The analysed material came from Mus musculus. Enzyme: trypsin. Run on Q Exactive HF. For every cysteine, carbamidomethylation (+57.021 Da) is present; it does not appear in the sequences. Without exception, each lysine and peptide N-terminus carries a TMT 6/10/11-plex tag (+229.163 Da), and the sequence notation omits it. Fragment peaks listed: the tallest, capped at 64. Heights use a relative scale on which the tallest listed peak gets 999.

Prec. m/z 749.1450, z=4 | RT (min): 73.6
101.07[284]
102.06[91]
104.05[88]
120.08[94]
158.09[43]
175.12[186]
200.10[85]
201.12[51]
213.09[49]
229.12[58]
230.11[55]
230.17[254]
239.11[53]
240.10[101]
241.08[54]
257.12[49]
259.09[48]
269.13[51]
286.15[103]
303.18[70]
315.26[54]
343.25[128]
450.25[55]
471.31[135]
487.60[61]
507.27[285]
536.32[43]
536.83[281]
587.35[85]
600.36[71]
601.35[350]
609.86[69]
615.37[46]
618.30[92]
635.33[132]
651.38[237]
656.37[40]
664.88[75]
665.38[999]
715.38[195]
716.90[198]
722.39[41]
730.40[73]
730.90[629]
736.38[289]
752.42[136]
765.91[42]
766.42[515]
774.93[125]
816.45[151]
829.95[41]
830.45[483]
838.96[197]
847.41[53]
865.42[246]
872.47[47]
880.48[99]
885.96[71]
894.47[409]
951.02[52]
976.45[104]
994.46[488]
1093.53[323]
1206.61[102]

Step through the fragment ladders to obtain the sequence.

Precursor m/z = 749.1450, charge = 4+, neutral mass = 2992.551 Da.

y ladder, starting at 19.018 for water plus a proton, read from the C-terminus:
y1 175.12: +156.10 = R
y2 303.18: +128.06 = Q
y3 450.25: +147.07 = F
y4 507.27: +57.02 = G
y5 635.33: +128.06 = Q
y6 736.38: +101.05 = T
y7 865.42: +129.04 = E
y8 994.46: +129.04 = E
y9 1093.53: +99.07 = V
y10 1206.61: +113.08 = L/I
Intact peptide (MH+) less the final y ion: 1786.95 = an unresolved gap

b series (read from the N-terminus; start 1.007, a proton):
b1 343.25: +342.24 = L/I with the terminal +229.16
b2 471.31: +128.06 = Q
b3 600.36: +129.05 = E
b4 715.38: +115.02 = D

The complement of y 1206.61 lies 1072.58 from b 715.38: an unresolved gap

That gives LQED<gap 1072.58>LVEETQGFQR; these steps do not settle the rest. Leu and Ile weigh the same, so both are written L.

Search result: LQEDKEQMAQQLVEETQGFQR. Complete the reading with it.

K(tmt)EQMAQQ weighs 1072.554, for the gap of 1072.58.
Whole peptide: calculated 2992.533 Da, measured 2992.551.

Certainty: 99%
Peaks accounted for: {"b7++": 665.38, "b8++": 730.90, "b9++": 766.42, "y8": 994.46, "b10++": 830.45, "b11++": 894.47, "b6++": 601.35, "y9": 1093.53, "y6": 736.38, "y4": 507.27, "imm Q": 101.07, "b5++": 536.83, "intact tag": 230.17, "y7": 865.42, "b4": 715.38, "y1": 175.12, "b2": 471.31, "y5": 635.33, "b1": 343.25, "y8-H2O": 976.45, "y2-NH3": 286.15, "y10": 1206.61, "imm F": 120.08, "y5-NH3": 618.30, "imm E": 102.06, "imm M": 104.05, "internal AQ": 200.10, "internal QEDK": 730.40, "b3": 600.36, "b11-NH3++": 885.96, "y2": 303.18, "internal VE": 229.12, "y3": 450.25, "internal TQ": 230.11, "a1": 315.26, "internal EE-H2O": 241.08, "y7-H2O": 847.41, "b12++": 951.02, "internal VE-CO": 201.12, "internal QQ": 257.12, "internal EE": 259.09, "internal KEQ": 615.37, "y1-NH3": 158.09, "b8-NH3++": 722.39, "b7-H2O++": 656.37}